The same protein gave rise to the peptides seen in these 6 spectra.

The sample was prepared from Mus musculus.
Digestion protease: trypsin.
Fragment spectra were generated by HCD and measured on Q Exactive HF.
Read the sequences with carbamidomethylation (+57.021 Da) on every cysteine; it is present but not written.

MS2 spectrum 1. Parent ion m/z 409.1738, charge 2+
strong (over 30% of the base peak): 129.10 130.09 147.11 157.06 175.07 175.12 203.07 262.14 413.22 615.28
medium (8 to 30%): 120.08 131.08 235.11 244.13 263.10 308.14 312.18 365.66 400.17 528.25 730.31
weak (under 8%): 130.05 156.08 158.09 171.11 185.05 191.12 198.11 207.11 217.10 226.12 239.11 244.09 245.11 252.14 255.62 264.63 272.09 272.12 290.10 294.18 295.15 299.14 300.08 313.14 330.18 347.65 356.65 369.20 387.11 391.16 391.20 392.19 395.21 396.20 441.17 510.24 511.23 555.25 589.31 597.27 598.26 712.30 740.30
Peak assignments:
* 175.12 = y1 +R
* 312.18 = y2 +H
* 413.22 = y3 +T
* 528.25 = y4 +D
* 264.63 = y4^2+
* 615.28 = y5 +S
* 308.14 = y5^2+
* 730.31 = y6 +D
* 365.66 = y6^2+
* 203.07 = b2 +SD
* 290.10 = b3 +S
* 158.09 = y1-NH3
* 295.15 = y2-NH3
* 395.21 = y3-H2O
* 396.20 = y3-NH3
* 510.24 = y4-H2O
* 511.23 = y4-NH3
* 255.62 = y4-H2O^2+
* 597.27 = y5-H2O
* 598.26 = y5-NH3
* 299.14 = y5-H2O^2+
* 712.30 = y6-H2O
* 356.65 = y6-H2O^2+
* 185.05 = b2-H2O
* 272.09 = b3-H2O
* 387.11 = b4-H2O
* 175.07 = a2
* 400.17 = precursor-H2O^2+
* 239.11 = int(TH)
* 441.17 = int(SDTH)
Sequence: SDSDTHR
Est. probability: 99%

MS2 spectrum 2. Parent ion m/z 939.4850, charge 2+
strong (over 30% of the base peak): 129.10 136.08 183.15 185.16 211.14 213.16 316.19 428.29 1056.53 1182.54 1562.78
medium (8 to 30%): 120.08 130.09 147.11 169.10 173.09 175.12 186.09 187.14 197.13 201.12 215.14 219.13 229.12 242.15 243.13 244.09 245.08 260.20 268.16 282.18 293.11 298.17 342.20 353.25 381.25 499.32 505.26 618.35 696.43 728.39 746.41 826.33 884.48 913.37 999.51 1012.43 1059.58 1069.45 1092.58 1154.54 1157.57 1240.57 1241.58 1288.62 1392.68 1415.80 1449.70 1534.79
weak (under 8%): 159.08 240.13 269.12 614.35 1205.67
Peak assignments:
* 219.13 = y2 +LS
* 316.19 = y3 +P
* 696.43 = y7
* 826.33 = b7
* 913.37 = b8 +S
* 1012.43 = b9 +V
* 1069.45 = b10 +G
* 1182.54 = b11 +L
* 1392.68 = b13 +PI
* 1449.70 = b14 +G
* 1562.78 = b15 +L
* 201.12 = y2-H2O
* 298.17 = y3-H2O
* 1415.80 = y14-H2O
* 159.08 = a2
* 1154.54 = a11
* 1534.79 = a15
* 268.16 = int(GLP)
* 381.25 = int(GLPI)
* 120.08 = imm F
Sequence: GEEEPFHSVGLPIGLPLS
Est. probability: 99%

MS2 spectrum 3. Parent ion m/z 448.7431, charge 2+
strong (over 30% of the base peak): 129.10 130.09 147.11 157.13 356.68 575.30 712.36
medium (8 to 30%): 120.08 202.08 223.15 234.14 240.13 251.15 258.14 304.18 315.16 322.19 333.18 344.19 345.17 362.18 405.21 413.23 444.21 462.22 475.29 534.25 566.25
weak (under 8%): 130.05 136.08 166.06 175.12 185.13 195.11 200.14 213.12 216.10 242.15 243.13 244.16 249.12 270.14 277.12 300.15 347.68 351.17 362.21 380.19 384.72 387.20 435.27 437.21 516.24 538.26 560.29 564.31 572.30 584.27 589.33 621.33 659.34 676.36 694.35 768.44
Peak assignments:
* 147.11 = y1 +K
* 333.18 = y3 +GE
* 462.22 = y4 +E
* 575.30 = y5 +L
* 712.36 = y6 +H
* 356.68 = y6^2+
* 413.23 = y7^2+ +I
* 185.13 = b2 +AI
* 322.19 = b3 +H
* 435.27 = b4 +L
* 564.31 = b5 +E
* 621.33 = b6 +G
* 129.10 = y1-H2O
* 130.09 = y1-NH3
* 258.14 = y2-H2O
* 315.16 = y3-H2O
* 444.21 = y4-H2O
* 694.35 = y6-H2O
* 347.68 = y6-H2O^2+
* 304.18 = b3-H2O
* 157.13 = a2
* 223.15 = int(IH-CO)
* 243.13 = int(LE)
* 251.15 = int(IH)
* 300.15 = int(LEG)
* 380.19 = int(HLE)
* 437.21 = int(HLEG)
Sequence: AIHLEGEK
Est. probability: 99%

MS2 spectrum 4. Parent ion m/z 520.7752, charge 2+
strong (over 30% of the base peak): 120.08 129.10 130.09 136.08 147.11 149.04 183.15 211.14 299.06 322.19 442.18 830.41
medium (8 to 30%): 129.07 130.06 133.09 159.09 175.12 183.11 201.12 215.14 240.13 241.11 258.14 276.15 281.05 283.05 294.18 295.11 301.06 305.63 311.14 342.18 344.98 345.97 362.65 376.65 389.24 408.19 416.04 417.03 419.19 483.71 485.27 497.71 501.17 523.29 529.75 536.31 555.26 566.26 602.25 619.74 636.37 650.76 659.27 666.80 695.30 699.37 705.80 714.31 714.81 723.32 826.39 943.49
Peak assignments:
* 147.11 = y1 +K
* 276.15 = y2 +E
* 389.24 = y3 +I
* 536.31 = y4 +F
* 699.37 = y5 +Y
* 830.41 = y6 +M
* 943.49 = y7 +L
* 211.14 = b2 +PL
* 342.18 = b3 +M
* 129.10 = y1-H2O
* 130.09 = y1-NH3
* 258.14 = y2-H2O
* 183.15 = a2
* 408.19 = int(LMY)
* 442.18 = int(MYF)
* 555.26 = int(LMYF)
* 120.08 = imm F
* 136.08 = imm Y
Sequence: PLMYFIEK
Est. probability: 99%

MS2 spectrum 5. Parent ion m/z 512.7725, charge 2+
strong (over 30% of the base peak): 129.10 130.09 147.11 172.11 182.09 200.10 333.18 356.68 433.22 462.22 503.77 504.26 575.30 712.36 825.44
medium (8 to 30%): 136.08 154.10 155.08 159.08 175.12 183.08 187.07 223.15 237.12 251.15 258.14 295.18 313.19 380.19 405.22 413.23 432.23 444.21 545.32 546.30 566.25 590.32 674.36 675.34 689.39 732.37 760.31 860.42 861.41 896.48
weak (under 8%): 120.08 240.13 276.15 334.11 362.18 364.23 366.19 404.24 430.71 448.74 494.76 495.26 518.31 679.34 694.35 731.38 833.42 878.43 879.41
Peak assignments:
* 147.11 = y1 +K
* 276.15 = y2 +E
* 333.18 = y3 +G
* 462.22 = y4 +E
* 575.30 = y5 +L
* 712.36 = y6 +H
* 356.68 = y6^2+
* 825.44 = y7 +I
* 413.23 = y7^2+
* 896.48 = y8 +A
* 448.74 = y8^2+
* 200.10 = b2 +QA
* 313.19 = b3 +I
* 878.43 = b8
* 129.10 = y1-H2O
* 130.09 = y1-NH3
* 258.14 = y2-H2O
* 444.21 = y4-H2O
* 694.35 = y6-H2O
* 182.09 = b2-H2O
* 183.08 = b2-NH3
* 295.18 = b3-H2O
* 432.23 = b4-H2O
* 433.22 = b4-NH3
* 545.32 = b5-H2O
* 546.30 = b5-NH3
* 674.36 = b6-H2O
* 675.34 = b6-NH3
* 731.38 = b7-H2O
* 732.37 = b7-NH3
* 366.19 = b7-H2O^2+
* 860.42 = b8-H2O
* 861.41 = b8-NH3
* 430.71 = b8-H2O^2+
* 172.11 = a2
* 503.77 = precursor-H2O^2+
* 504.26 = precursor-NH3^2+
* 159.08 = int(EG-CO)
* 187.07 = int(EG)
* 223.15 = int(IH-CO)
* 251.15 = int(IH)
* 362.18 = int(HLE-H2O)
* 364.23 = int(IHL)
* 380.19 = int(HLE)
Sequence: QAIHLEGEK
Est. probability: 99%

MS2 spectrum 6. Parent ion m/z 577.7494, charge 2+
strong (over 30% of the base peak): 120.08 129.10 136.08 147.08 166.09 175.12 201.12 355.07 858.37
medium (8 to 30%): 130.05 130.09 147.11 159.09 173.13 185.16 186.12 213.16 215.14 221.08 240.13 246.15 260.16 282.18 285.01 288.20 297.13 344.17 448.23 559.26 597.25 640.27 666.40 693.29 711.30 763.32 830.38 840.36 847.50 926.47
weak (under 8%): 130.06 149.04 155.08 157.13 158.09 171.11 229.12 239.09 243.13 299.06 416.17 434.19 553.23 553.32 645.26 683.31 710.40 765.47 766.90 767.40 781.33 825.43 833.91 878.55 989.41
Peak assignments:
* 166.09 = y1 +F
* 297.13 = y2 +M
* 416.17 = b5
* 553.23 = b6 +H
* 640.27 = b7 +S
* 711.30 = b8 +A
* 858.37 = b9 +F
* 989.41 = b10 +M
* 693.29 = b8-H2O
* 840.36 = b9-H2O
* 186.12 = a3
* 683.31 = a8
* 830.38 = a9
* 120.08 = imm F
Sequence: GGVSDHSAFMF
Est. probability: 99%

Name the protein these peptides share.
Myomesin 2 (Myom2, Q14BI5).

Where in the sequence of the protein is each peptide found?
GEEEPFHSVGLPIGLPLS (251-268), GGVSDHSAFMF (361-371), QAIHLEGEK (487-495), AIHLEGEK (488-495), PLMYFIEK (541-548), SDSDTHR (1057-1063).

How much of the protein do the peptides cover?
The peptides include 53 of the 1463 residues of the protein (4%).